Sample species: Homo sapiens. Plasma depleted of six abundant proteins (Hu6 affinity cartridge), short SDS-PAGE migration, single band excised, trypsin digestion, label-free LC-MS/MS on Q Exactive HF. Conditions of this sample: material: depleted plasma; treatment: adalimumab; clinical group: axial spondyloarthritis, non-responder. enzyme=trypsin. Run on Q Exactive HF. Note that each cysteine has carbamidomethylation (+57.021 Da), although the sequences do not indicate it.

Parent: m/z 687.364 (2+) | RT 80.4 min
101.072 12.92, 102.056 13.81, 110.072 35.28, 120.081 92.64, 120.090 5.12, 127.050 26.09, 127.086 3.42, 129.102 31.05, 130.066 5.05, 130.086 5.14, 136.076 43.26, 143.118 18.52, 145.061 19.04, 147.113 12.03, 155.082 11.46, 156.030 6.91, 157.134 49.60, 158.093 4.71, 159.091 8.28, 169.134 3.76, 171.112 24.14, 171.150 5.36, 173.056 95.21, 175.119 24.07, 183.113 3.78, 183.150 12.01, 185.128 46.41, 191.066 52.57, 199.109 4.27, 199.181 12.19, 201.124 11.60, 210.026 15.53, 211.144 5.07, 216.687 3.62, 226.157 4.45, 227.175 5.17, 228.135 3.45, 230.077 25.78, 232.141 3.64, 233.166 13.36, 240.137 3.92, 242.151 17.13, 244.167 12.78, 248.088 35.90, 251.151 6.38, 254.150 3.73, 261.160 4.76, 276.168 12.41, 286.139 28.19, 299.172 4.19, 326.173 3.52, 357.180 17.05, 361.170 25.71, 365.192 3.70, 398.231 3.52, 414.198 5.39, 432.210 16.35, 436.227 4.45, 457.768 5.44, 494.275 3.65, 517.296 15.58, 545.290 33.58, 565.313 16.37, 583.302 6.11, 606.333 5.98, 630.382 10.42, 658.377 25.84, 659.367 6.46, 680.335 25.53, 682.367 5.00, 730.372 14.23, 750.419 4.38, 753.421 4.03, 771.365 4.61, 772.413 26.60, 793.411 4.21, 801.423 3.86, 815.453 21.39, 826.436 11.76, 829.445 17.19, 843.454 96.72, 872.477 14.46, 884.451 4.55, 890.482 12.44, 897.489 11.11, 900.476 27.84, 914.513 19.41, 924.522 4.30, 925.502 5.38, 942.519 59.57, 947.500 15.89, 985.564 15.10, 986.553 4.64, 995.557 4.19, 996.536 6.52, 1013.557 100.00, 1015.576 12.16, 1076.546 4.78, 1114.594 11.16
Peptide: IFFHLNAVALGDG (confidence 0.99)
Molecular formula: C65H96N16O17 | Cleavages seen: 9 of 12 | Protein match: Alpha-1B-glycoprotein (A1BG, P04217) | Location: 262-274 | Species: Homo sapiens | Observed mass: 1372.713 Da | Residues the ladder does not order: I1-F2, F3-H4, D12-G13
Matched peaks: immonium H (110.072), immonium F (120.081), int AV-CO (143.118), int AL-CO (157.134), int AV (171.112), y2-H2O (173.056), int AL (185.128), y2 (191.066), int LN (228.135), y3-H2O (230.077), a2 (233.166), int AVA (242.151), y3 (248.088), int HL (251.151), b2 (261.160), int LGD (286.139), int LNA (299.172), int ALGD (357.180), y4 (361.170), int HLN (365.192), y5-H2O (414.198), y5 (432.210), a4 (517.296), b4 (545.290), a5 (630.382), b5 (658.377), b6 (772.413), a7 (815.453), b7-NH3 (826.436), y9 (829.445), b7 (843.454), b8-H2O (924.522), b8-NH3 (925.502), b8 (942.519), a9 (985.564), b9-H2O (995.557), b9-NH3 (996.536), b9 (1013.557)